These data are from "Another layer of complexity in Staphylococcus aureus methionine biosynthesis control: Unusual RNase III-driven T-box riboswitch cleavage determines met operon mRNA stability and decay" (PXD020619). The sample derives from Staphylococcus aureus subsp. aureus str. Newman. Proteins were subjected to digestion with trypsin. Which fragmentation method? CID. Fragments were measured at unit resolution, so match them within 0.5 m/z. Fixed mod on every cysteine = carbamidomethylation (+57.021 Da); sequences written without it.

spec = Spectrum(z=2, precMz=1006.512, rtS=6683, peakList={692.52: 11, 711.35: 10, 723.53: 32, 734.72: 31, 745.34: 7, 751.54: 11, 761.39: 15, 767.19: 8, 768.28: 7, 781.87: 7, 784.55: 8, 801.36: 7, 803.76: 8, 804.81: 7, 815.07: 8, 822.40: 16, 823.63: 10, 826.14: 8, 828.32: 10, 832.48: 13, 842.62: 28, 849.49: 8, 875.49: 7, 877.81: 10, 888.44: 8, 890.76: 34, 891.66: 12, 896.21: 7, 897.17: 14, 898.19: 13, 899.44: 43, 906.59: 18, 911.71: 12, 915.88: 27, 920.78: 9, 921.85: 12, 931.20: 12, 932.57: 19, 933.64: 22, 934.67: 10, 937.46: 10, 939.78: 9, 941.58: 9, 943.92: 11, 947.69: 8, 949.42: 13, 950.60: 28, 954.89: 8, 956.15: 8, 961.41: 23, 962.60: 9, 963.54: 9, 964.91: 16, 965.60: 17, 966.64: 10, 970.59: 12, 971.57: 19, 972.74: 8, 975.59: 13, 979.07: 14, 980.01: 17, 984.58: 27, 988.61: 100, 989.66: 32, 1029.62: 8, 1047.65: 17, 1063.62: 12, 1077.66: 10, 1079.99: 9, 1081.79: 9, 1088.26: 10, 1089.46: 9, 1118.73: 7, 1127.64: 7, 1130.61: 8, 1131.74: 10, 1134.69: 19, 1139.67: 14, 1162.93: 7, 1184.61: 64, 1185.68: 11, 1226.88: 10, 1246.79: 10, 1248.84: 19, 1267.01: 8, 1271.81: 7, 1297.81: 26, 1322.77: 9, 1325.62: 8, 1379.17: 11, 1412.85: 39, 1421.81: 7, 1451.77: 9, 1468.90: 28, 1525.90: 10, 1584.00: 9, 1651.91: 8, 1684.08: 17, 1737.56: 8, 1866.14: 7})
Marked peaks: {"y15 2+": 842.62, "y16-H2O 2+": 890.76, "y16 2+": 899.44, "y8": 932.57, "y17 2+": 956.15, "b9": 965.60, "b9 isotope": 966.64, "y9-H2O": 1029.62, "y9": 1047.65, "b10-NH3": 1063.62, "y10": 1184.61, "y10 isotope": 1185.68, "y11": 1297.81, "b12": 1322.77, "y12": 1412.85, "b13": 1451.77, "y13": 1525.90, "y15": 1684.08, "b17": 1866.14}
Candidates, best first:
1) TINGTLDLHDELEETLAK - 0.99
Chemical formula: C86H142N22O33
Calculated monoisotopic mass: 2011.0110 Da
Share of listed intensity explained: 26%
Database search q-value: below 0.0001
Source protein: Putative pyridoxal phosphate-dependent acyltransferase (SAV0550, P60121)
Residues: 80-97
Measured neutral mass: 2011.009 Da